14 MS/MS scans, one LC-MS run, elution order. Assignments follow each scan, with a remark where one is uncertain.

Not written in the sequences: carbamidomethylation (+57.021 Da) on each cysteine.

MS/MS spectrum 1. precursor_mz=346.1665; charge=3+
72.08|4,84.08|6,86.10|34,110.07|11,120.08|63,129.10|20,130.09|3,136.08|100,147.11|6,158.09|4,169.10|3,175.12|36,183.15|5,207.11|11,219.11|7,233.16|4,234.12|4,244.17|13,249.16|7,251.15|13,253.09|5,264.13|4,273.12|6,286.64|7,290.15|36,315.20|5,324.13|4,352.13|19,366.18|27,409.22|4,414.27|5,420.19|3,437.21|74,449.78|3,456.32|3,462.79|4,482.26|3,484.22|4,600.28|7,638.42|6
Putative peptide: IHDAYFDR 0.99
PTMs: none; Monoisotopic mass: 1035.4774 Da; Precursor error: +0.3 ppm; Organism: Psylliodes chrysocephalus
Matched peaks: 175.12 -> y1, 290.15 -> y2, 251.15 -> b2, 366.18 -> b3, 437.21 -> b4, 219.11 -> b4 2+, 600.28 -> b5, 158.09 -> y1-NH3, 273.12 -> y2-NH3, 420.19 -> y3-NH3, 409.22 -> a4, 253.09 -> HD internal, 324.13 -> HDA internal, 86.10 -> Imm-L/I, 110.07 -> Imm-H, 120.08 -> Imm-F, 136.08 -> Imm-Y

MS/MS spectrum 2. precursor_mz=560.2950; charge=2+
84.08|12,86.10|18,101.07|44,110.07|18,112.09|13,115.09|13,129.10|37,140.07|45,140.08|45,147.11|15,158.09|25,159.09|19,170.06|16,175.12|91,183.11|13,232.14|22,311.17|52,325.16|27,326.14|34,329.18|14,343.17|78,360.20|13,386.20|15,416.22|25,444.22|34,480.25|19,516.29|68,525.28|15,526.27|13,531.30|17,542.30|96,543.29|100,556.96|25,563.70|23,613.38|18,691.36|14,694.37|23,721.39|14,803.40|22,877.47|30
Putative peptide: AAQQALENFK 0.60 / other 0.40
Matched peaks: 147.11 -> y1, 721.39 -> y6, 129.10 -> y1-H2O, 416.22 -> y7-H2O 2+, 480.25 -> y8-H2O 2+, 115.09 -> a2, 84.08 -> Imm-K-NH3, 86.10 -> Imm-L/I, 101.07 -> Imm-Q

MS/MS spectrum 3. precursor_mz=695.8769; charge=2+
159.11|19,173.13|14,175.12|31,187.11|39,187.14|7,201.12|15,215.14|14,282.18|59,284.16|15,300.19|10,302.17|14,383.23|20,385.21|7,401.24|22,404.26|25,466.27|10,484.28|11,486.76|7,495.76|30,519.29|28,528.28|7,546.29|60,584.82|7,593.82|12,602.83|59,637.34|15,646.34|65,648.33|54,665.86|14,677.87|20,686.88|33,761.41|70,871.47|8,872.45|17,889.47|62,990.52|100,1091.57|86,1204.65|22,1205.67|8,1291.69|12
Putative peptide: VSLTTQLEDTKR 0.90
PTMs: none; Monoisotopic mass: 1389.7464 Da; Precursor error: -5.1 ppm; Organism: Psylliodes chrysocephalus
Matched peaks: 175.12 -> y1, 404.26 -> y3, 519.29 -> y4, 648.33 -> y5, 761.41 -> y6, 889.47 -> y7, 990.52 -> y8, 495.76 -> y8 2+, 1091.57 -> y9, 546.29 -> y9 2+, 1204.65 -> y10, 602.83 -> y10 2+, 1291.69 -> y11, 646.34 -> y11 2+, 187.11 -> b2, 300.19 -> b3, 401.24 -> b4, 872.45 -> y7-NH3, 486.76 -> y8-H2O 2+, 593.82 -> y10-H2O 2+, 637.34 -> y11-H2O 2+, 282.18 -> b3-H2O, 383.23 -> b4-H2O, 484.28 -> b5-H2O, 159.11 -> a2, 686.88 -> parent-H2O 2+, 173.13 -> SL-CO internal, 187.14 -> LT-CO internal, 201.12 -> SL internal, 215.14 -> LT internal, 284.16 -> SLT-H2O internal, 302.17 -> SLT internal

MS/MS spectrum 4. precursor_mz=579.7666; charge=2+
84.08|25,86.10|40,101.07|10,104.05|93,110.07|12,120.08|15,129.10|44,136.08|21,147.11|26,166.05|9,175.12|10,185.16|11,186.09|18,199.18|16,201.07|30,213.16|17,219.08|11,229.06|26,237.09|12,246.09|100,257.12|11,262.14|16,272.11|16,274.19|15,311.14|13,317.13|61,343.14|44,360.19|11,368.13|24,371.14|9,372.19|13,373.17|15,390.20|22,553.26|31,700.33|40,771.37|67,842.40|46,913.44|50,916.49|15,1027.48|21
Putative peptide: MNAAAFYQDK 0.99
PTMs: none; Monoisotopic mass: 1157.5175 Da; Precursor error: +1.0 ppm; Organism: Psylliodes chrysocephalus
Matched peaks: 147.11 -> y1, 262.14 -> y2, 390.20 -> y3, 553.26 -> y4, 700.33 -> y5, 771.37 -> y6, 842.40 -> y7, 913.44 -> y8, 1027.48 -> y9, 246.09 -> b2, 317.13 -> b3, 129.10 -> y1-H2O, 372.19 -> y3-H2O, 373.17 -> y3-NH3, 229.06 -> b2-NH3, 371.14 -> b4-NH3, 186.09 -> NA internal, 257.12 -> NAA internal, 84.08 -> Imm-K-NH3, 101.07 -> Imm-Q, 104.05 -> Imm-M, 120.08 -> Imm-F, 136.08 -> Imm-Y

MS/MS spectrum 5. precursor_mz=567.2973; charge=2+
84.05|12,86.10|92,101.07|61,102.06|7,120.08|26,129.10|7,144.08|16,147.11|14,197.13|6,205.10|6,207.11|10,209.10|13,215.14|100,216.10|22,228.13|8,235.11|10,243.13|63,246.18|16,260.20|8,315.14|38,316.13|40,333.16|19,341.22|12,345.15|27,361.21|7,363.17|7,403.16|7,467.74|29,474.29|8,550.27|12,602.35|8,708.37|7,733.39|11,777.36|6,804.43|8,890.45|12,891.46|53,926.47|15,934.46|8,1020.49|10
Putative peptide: LESAMQLDVK 0.99
PTMs: none; Monoisotopic mass: 1132.5798 Da; Precursor error: +0.2 ppm; Organism: Psylliodes chrysocephalus
Matched peaks: 147.11 -> y1, 246.18 -> y2, 361.21 -> y3, 474.29 -> y4, 602.35 -> y5, 733.39 -> y6, 804.43 -> y7, 891.46 -> y8, 1020.49 -> y9, 243.13 -> b2, 129.10 -> y1-H2O, 215.14 -> a2, 84.05 -> Imm-E-H2O, 86.10 -> Imm-L/I, 101.07 -> Imm-Q, 102.06 -> Imm-E

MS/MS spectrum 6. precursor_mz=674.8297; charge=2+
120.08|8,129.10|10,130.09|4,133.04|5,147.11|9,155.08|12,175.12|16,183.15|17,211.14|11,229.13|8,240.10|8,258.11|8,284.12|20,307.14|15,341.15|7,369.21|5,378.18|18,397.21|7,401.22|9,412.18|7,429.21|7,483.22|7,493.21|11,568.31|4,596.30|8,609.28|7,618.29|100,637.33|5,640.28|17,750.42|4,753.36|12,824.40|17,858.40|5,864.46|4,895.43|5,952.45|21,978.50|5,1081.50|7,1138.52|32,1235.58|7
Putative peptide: LPGEGAALFDACK 0.99
PTMs: only the fixed ones; Monoisotopic mass: 1347.6493 Da; Precursor error: -3.3 ppm; Organism: Psylliodes chrysocephalus
Matched peaks: 147.11 -> y1, 307.14 -> y2, 378.18 -> y3, 493.21 -> y4, 640.28 -> y5, 753.36 -> y6, 824.40 -> y7, 895.43 -> y8, 952.45 -> y9, 1081.50 -> y10, 1138.52 -> y11, 1235.58 -> y12, 618.29 -> y12 2+, 211.14 -> b2, 397.21 -> b4, 596.30 -> b7, 129.10 -> y1-H2O, 130.09 -> y1-NH3, 609.28 -> y12-H2O 2+, 183.15 -> a2, 369.21 -> a4, 568.31 -> a7, 155.08 -> PG internal, 240.10 -> EGA-H2O internal, 258.11 -> EGA internal, 284.12 -> PGE internal, 341.15 -> PGEG internal, 412.18 -> PGEGA internal, 483.22 -> PGEGAA internal, 120.08 -> Imm-F, 133.04 -> Imm-C(cam)

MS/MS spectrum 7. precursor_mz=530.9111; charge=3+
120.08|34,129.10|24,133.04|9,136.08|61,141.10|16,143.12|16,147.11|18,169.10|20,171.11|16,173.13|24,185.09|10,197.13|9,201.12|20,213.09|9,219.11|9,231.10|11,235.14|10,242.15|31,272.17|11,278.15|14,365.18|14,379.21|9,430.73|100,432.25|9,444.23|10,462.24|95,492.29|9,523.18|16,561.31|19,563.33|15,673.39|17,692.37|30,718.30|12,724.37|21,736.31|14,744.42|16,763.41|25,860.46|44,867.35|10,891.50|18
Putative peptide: DDKFETMYVPSMK 0.99
PTMs: none; Monoisotopic mass: 1589.7106 Da; Precursor error: +0.6 ppm; Organism: Psylliodes chrysocephalus
Matched peaks: 147.11 -> y1, 278.15 -> y2, 365.18 -> y3, 462.24 -> y4, 561.31 -> y5, 724.37 -> y6, 736.31 -> b6, 867.35 -> b7, 129.10 -> y1-H2O, 444.23 -> y4-H2O, 718.30 -> b6-H2O, 120.08 -> Imm-F, 136.08 -> Imm-Y

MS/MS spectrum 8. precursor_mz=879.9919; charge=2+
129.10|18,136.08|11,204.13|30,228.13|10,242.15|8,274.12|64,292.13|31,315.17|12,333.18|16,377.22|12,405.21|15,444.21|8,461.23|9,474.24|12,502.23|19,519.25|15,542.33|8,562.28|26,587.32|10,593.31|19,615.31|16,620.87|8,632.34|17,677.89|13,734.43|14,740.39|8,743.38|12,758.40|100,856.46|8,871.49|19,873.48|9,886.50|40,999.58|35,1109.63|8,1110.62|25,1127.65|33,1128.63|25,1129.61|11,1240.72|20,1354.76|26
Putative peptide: GSFLNIQLKPVTQEGK 0.99
PTMs: none; Monoisotopic mass: 1757.9676 Da; Precursor error: +0.9 ppm; Organism: Psylliodes chrysocephalus
Matched peaks: 204.13 -> y2, 333.18 -> y3, 461.23 -> y4, 562.28 -> y5, 758.40 -> y7, 886.50 -> y8, 999.58 -> y9, 1127.65 -> y10, 1240.72 -> y11, 620.87 -> y11 2+, 1354.76 -> y12, 677.89 -> y12 2+, 734.43 -> y13 2+, 292.13 -> b3, 405.21 -> b4, 519.25 -> b5, 632.34 -> b6, 873.48 -> b8, 129.10 -> y1-H2O, 315.17 -> y3-H2O, 444.21 -> y4-NH3, 740.39 -> y7-H2O, 1109.63 -> y10-H2O, 1110.62 -> y10-NH3, 274.12 -> b3-H2O, 502.23 -> b5-NH3, 615.31 -> b6-NH3, 743.38 -> b7-NH3, 856.46 -> b8-NH3, 377.22 -> a4, 228.13 -> LN internal, 242.15 -> IQ internal

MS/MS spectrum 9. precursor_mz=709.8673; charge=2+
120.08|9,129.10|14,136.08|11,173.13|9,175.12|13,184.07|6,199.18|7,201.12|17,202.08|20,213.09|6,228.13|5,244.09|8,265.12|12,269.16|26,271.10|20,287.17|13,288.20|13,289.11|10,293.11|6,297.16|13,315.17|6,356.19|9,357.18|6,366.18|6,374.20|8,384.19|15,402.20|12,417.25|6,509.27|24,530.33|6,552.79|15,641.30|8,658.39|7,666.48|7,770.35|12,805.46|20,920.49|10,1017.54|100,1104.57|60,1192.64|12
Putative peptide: GGSISPDFQLELR 0.99
PTMs: none; Monoisotopic mass: 1417.7201 Da; Precursor error: -0.1 ppm; Organism: Psylliodes chrysocephalus
Matched peaks: 175.12 -> y1, 288.20 -> y2, 417.25 -> y3, 530.33 -> y4, 658.39 -> y5, 805.46 -> y6, 920.49 -> y7, 1017.54 -> y8, 509.27 -> y8 2+, 1104.57 -> y9, 552.79 -> y9 2+, 202.08 -> b3, 315.17 -> b4, 402.20 -> b5, 184.07 -> b3-H2O, 297.16 -> b4-H2O, 384.19 -> b5-H2O, 287.17 -> a4, 374.20 -> a5, 173.13 -> SI-CO internal, 201.12 -> SI internal, 213.09 -> PD internal, 120.08 -> Imm-F

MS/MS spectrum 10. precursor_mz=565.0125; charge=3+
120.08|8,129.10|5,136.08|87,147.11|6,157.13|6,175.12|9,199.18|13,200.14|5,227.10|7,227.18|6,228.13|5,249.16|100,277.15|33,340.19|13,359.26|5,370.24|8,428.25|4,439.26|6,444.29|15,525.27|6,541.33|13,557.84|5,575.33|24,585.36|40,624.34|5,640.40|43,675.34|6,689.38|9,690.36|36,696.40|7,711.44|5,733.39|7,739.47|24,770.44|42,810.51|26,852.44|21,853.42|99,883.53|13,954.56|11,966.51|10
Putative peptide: KADILVVAIGQPELVK 0.99
PTMs: none; Monoisotopic mass: 1692.0186 Da; Precursor error: -1.7 ppm; Organism: Psylliodes chrysocephalus
Matched peaks: 147.11 -> y1, 359.26 -> y3, 585.36 -> y5, 770.44 -> y7, 883.53 -> y8, 954.56 -> y9, 200.14 -> b2, 428.25 -> b4, 541.33 -> b5, 640.40 -> b6, 739.47 -> b7, 370.24 -> b7 2+, 810.51 -> b8, 129.10 -> y1-H2O, 696.40 -> y6-NH3, 340.19 -> PEL internal, 439.26 -> PELV internal

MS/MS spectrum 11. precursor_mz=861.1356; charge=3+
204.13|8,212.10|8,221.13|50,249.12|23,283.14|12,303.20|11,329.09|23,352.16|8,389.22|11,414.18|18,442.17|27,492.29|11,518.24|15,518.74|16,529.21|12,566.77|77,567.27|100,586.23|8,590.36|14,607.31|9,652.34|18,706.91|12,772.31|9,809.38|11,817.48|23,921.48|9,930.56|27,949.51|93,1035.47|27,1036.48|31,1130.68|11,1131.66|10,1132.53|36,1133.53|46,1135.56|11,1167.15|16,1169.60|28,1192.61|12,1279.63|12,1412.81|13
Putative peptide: TFANSIVEHGLPNASIINISSIVGK 0.90
PTMs: none; Monoisotopic mass: 2580.3912 Da; Precursor error: -2.4 ppm; Organism: Psylliodes chrysocephalus
Matched peaks: 204.13 -> y2, 303.20 -> y3, 590.36 -> y6, 817.48 -> y8, 930.56 -> y9, 1130.68 -> y11, 1412.81 -> y14, 706.91 -> y14 2+, 1167.15 -> y23 2+, 249.12 -> b2, 1169.60 -> b11, 221.13 -> a2, 283.14 -> PNA internal

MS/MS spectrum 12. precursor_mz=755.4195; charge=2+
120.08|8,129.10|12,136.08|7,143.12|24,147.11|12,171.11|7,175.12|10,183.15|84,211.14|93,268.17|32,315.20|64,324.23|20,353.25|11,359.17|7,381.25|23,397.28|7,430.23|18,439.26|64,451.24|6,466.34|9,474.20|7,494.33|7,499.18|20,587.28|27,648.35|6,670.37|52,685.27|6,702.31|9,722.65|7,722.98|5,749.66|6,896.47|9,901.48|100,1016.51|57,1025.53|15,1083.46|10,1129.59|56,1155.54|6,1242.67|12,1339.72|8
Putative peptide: GLPLIDPNFIDPAK 0.99
PTMs: none; Monoisotopic mass: 1508.8239 Da; Precursor error: +0.4 ppm; Organism: Psylliodes chrysocephalus
Matched peaks: 147.11 -> y1, 315.20 -> y3, 430.23 -> y4, 901.48 -> y8, 451.24 -> y8 2+, 1016.51 -> y9, 1129.59 -> y10, 1242.67 -> y11, 1339.72 -> y12, 670.37 -> y12 2+, 171.11 -> b2, 268.17 -> b3, 381.25 -> b4, 494.33 -> b5, 129.10 -> y1-H2O, 143.12 -> a2, 353.25 -> a4, 466.34 -> a5, 183.15 -> LP-CO internal, 211.14 -> LP internal, 324.23 -> LPL internal, 359.17 -> PNF internal, 439.26 -> PLID internal, 474.20 -> DPNF internal, 587.28 -> PNFID internal, 120.08 -> Imm-F

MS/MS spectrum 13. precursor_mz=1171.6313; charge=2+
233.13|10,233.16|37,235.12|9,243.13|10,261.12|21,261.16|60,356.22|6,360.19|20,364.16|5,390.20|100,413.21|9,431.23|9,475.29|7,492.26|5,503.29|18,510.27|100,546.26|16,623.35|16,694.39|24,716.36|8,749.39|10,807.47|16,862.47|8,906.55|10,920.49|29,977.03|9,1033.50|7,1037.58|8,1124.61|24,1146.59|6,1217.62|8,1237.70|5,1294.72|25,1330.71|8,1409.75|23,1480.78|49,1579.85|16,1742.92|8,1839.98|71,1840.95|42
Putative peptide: FLELPYVADGLSMVIALPHEK 0.99
PTMs: none; Monoisotopic mass: 2341.2392 Da; Precursor error: +3.8 ppm; Organism: Psylliodes chrysocephalus
Matched peaks: 413.21 -> y3, 510.27 -> y4, 623.35 -> y5, 694.39 -> y6, 807.47 -> y7, 906.55 -> y8, 1037.58 -> y9, 1124.61 -> y10, 1237.70 -> y11, 1294.72 -> y12, 1409.75 -> y13, 1480.78 -> y14, 1579.85 -> y15, 1742.92 -> y16, 1839.98 -> y17, 920.49 -> y17 2+, 977.03 -> y18 2+, 261.16 -> b2, 390.20 -> b3, 503.29 -> b4, 862.47 -> b7, 492.26 -> y4-H2O, 233.16 -> a2, 475.29 -> a4, 233.13 -> PY-CO internal, 235.12 -> PH internal, 243.13 -> LE internal, 261.12 -> PY internal, 356.22 -> LEL internal, 360.19 -> PYV internal, 364.16 -> PHE internal, 431.23 -> PYVA internal, 546.26 -> PYVAD internal

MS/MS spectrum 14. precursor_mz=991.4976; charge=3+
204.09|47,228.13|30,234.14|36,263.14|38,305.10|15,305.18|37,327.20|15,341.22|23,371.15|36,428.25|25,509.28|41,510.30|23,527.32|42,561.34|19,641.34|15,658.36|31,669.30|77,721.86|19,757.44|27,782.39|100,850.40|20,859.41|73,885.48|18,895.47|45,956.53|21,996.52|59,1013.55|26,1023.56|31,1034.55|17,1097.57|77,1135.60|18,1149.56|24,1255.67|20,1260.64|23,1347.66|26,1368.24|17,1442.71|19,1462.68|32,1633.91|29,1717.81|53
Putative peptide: SIINVMVQAGLEPSADSYTTLLCGFASK 0.99
PTMs: only the fixed ones; Monoisotopic mass: 2971.4671 Da; Precursor error: +1.3 ppm; Organism: Psylliodes chrysocephalus
Matched peaks: 234.14 -> y2, 305.18 -> y3, 509.28 -> y5, 669.30 -> y6, 782.39 -> y7, 895.47 -> y8, 996.52 -> y9, 1097.57 -> y10, 1260.64 -> y11, 1347.66 -> y12, 1462.68 -> y13, 1717.81 -> y16, 859.41 -> y16 2+, 428.25 -> b4, 527.32 -> b5, 658.36 -> b6, 757.44 -> b7, 885.48 -> b8, 956.53 -> b9, 1013.55 -> b10, 1255.67 -> b12, 850.40 -> y16-H2O 2+, 1149.56 -> y22-NH3 2+, 510.30 -> b5-NH3, 641.34 -> b6-NH3, 228.13 -> IN internal, 327.20 -> INV internal, 341.22 -> IIN internal

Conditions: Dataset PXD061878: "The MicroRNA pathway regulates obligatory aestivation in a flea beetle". Sample origin: Psylliodes chrysocephalus. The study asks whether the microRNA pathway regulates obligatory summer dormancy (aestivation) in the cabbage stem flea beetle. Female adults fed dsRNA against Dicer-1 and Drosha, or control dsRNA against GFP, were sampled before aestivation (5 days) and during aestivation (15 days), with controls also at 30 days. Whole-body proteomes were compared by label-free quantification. Sample conditions: material: whole body, adult females (pool of 4). enzyme=trypsin. Acquisition details: instrument Q Exactive, fragmentation HCD.